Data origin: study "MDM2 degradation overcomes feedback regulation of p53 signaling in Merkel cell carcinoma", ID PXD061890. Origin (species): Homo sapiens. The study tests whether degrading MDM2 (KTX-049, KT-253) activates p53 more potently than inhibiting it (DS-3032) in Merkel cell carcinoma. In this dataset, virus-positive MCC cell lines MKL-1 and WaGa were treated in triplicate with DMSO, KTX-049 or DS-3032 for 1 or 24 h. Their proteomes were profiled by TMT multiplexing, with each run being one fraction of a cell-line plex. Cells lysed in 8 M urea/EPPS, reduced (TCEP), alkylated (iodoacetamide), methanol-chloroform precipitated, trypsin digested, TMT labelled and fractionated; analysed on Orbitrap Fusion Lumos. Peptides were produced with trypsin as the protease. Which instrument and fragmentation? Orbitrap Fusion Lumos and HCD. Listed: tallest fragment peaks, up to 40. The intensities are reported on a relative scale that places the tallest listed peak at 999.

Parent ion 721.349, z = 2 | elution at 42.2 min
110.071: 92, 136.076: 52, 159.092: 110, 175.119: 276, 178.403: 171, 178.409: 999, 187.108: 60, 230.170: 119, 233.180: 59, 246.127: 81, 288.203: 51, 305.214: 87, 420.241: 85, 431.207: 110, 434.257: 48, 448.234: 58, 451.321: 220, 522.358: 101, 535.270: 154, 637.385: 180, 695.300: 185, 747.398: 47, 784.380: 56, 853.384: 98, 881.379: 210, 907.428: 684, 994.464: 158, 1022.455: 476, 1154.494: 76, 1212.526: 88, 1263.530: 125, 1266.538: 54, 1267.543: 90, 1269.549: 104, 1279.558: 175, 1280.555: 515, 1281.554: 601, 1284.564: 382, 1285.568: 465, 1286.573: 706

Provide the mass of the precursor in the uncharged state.
Computed: 1440.683 Da. Method: (m/z − 1.00728) × 2.

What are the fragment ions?
175.119 -> y1; 288.203 -> y2; 448.234 -> y3; 747.398 -> y5; 907.428 -> y6; 1022.455 -> y7; 420.241 -> b1; 535.270 -> b2; 695.300 -> b3; 881.379 -> b4; 994.464 -> b5; 1154.494 -> b6; 431.207 -> y3-NH3; 853.384 -> a4; 159.092 -> W immonium; 305.214 -> cleaved tag

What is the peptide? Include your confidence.
[TMTpro]-DDC[Carbamidomethyl]WIC[Carbamidomethyl]IR
How sure: almost certain, 99%

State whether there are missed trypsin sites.
None.

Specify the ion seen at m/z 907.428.
m/z 907.428 represents y6, namely the last 6 residues (CWICIR), charge 1+.